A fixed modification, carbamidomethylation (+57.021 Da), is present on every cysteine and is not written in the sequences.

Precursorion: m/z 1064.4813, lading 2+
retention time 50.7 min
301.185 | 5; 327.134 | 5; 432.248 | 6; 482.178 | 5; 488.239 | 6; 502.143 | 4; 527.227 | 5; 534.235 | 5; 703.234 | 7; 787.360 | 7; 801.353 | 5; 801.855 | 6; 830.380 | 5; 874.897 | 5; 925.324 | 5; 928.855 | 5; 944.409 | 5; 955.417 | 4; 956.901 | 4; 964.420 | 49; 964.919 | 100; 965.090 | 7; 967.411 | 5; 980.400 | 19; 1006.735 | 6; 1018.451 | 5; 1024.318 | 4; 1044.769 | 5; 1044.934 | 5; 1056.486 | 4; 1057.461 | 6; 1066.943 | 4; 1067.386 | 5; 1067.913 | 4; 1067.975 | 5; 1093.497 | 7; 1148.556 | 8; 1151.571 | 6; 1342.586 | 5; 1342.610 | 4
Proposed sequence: TVPNDPYTFLSCGEDGTVR
Probability: 90%
Elemental formula: C91H138N24O33S
Monoisotopic mass: 2126.9579 Da
Error: -4.6 ppm
Explained intensity: 59%
Bond coverage: 6 of 18
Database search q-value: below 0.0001
Observed mass: 2126.948 Da
Residues whose order the peaks leave open: T1-V2, P3-D5, P6-Y7, T8-F9, S11-D15, G16-R19
Ion assignments: 432.25 (y4) | 787.36 (b7) | 801.35 (y14 2+) | 801.86 (y14 2+ isotope) | 955.42 (y17-H2O 2+) | 964.42 (y17 2+) | 964.92 (y17 2+ isotope) | 980.40 (y9) | 1018.45 (b9-NH3) | 1093.50 (y10) | 1148.56 (b10)

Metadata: The sample: organism: Macaca fascicularis; material: sperm. The enzyme used for digestion was trypsin. Mass spectrometer used: timsTOF Pro.